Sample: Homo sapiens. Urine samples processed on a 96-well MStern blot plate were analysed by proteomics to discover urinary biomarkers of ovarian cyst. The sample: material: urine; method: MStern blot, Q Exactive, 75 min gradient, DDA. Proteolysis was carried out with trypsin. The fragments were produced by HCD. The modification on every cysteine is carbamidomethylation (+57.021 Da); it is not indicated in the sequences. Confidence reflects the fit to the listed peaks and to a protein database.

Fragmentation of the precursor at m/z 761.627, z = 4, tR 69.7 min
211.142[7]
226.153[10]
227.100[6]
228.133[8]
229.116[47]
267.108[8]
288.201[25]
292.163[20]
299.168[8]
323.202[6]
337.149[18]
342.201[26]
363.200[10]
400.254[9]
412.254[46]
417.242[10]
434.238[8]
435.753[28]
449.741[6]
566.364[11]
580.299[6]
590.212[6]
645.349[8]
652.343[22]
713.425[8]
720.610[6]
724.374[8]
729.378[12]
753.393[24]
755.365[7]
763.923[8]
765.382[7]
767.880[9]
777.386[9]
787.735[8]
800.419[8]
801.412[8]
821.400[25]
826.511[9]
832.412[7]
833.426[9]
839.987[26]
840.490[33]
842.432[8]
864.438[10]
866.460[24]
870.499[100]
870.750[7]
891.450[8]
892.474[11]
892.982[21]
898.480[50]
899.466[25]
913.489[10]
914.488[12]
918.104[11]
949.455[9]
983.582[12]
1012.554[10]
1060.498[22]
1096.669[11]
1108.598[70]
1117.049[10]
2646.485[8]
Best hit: YKAAFTECCQAADKAACLLPKLDELR as its M+1 isotope
Certainty: probable
Formula: C131H212N36O41S3
Calculated mass: 3041.4773 Da
From protein: Albumin (ALB, P02768)
Location: 185-210
Organism: Homo sapiens
Residues whose order the peaks leave open: T6-Q10, A11-C17, P20-K21, L22-D23, L25-R26
Assigned peaks:
211.142[7] (?)
226.153[10] (?)
227.100[6] (?)
228.133[8] (?)
229.116[47] (?)
267.108[8] (?)
288.201[25] (y2)
292.163[20] (b2)
299.168[8] (?)
323.202[6] (?)
337.149[18] (?)
342.201[26] (?)
363.200[10] (b3)
400.254[9] (?)
412.254[46] (?)
417.242[10] (y3)
434.238[8] (b4)
435.753[28] (y7^2)
449.741[6] (?)
566.364[11] (?)
580.299[6] (?)
590.212[6] (?)
645.349[8] (y5)
652.343[22] (?)
713.425[8] (?)
720.610[6] (y25^4)
724.374[8] (?)
729.378[12] (?)
753.393[24] (?)
755.365[7] (?)
763.923[8] (?)
765.382[7] (?)
767.880[9] (?)
777.386[9] (?)
787.735[8] (?)
800.419[8] (?)
801.412[8] (?)
821.400[25] (y21^3)
826.511[9] (?)
832.412[7] (?)
833.426[9] (?)
839.987[26] (?)
840.490[33] (?)
842.432[8] (?)
864.438[10] (?)
866.460[24] (?)
870.499[100] (y7)
870.750[7] (?)
891.450[8] (?)
892.474[11] (y16^2)
892.982[21] (y16^2 isotope)
898.480[50] (?)
899.466[25] (?)
913.489[10] (?)
914.488[12] (?)
918.104[11] (?)
949.455[9] (?)
983.582[12] (y8)
1012.554[10] (?)
1060.498[22] (?)
1096.669[11] (y9)
1108.598[70] (?)
1117.049[10] (?)
2646.485[8] (?)